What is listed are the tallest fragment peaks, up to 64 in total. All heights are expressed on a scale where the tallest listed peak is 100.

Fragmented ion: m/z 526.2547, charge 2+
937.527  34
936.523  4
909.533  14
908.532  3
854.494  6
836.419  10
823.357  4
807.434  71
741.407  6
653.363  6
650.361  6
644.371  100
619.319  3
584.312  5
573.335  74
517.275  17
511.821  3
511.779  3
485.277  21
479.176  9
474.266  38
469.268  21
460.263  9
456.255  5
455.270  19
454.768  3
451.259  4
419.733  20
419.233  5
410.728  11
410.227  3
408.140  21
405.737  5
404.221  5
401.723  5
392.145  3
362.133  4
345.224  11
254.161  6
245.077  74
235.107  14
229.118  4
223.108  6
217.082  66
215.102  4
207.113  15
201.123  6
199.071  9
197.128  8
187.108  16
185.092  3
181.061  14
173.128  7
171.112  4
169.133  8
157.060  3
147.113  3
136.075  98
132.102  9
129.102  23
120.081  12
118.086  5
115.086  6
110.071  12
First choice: DEYAVERAV (high, 99%)
Chemical formula: C45H70N12O17 | Calculated monoisotopic mass: 1050.4982 Da | Error: -3.2 ppm | Bond coverage: 6 of 8 | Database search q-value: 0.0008 | Protein: Heterogeneous nuclear ribonucleoprotein L-like (HNRNPLL, Q8WVV9) | Location: 381-389 | Neutral mass: 1050.495 Da
Marked peaks:
937.527  34 ?
936.523  4 ?
909.533  14 ?
908.532  3 ?
854.494  6 ?
836.419  10 ?
823.357  4 ?
807.434  71 y7
741.407  6 ?
653.363  6 ?
650.361  6 ?
644.371  100 y6
619.319  3 ?
584.312  5 ?
573.335  74 y5
517.275  17 ?
511.821  3 ?
511.779  3 ?
485.277  21 ?
479.176  9 b4
474.266  38 y4
469.268  21 ?
460.263  9 ?
456.255  5 y4-H2O
455.270  19 ?
454.768  3 ?
451.259  4 ?
419.733  20 ?
419.233  5 ?
410.728  11 ?
410.227  3 ?
408.140  21 b3
405.737  5 ?
404.221  5 y7++
401.723  5 ?
392.145  3 ?
362.133  4 ?
345.224  11 y3
254.161  6 ?
245.077  74 b2
235.107  14 int(YA)
229.118  4 int(VE)
223.108  6 ?
217.082  66 a2
215.102  4 ?
207.113  15 int(YA-CO)
201.123  6 int(VE-CO)
199.071  9 ?
197.128  8 ?
187.108  16 ?
185.092  3 ?
181.061  14 ?
173.128  7 ?
171.112  4 y2-H2O
169.133  8 ?
157.060  3 ?
147.113  3 ?
136.075  98 immonium Y
132.102  9 ?
129.102  23 ?
120.081  12 ?
118.086  5 y1
115.086  6 ?
110.071  12 ?

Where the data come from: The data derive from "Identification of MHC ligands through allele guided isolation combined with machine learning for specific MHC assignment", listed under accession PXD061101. Sample organism: Homo sapiens. Sample details: strain: LP-1; material: cell line MHC class I immunopeptides; extract: 50% acetonitrile C18 elution. Sample preparation did not include digestion with a protease. How were the spectra acquired? On Q Exactive, using HCD.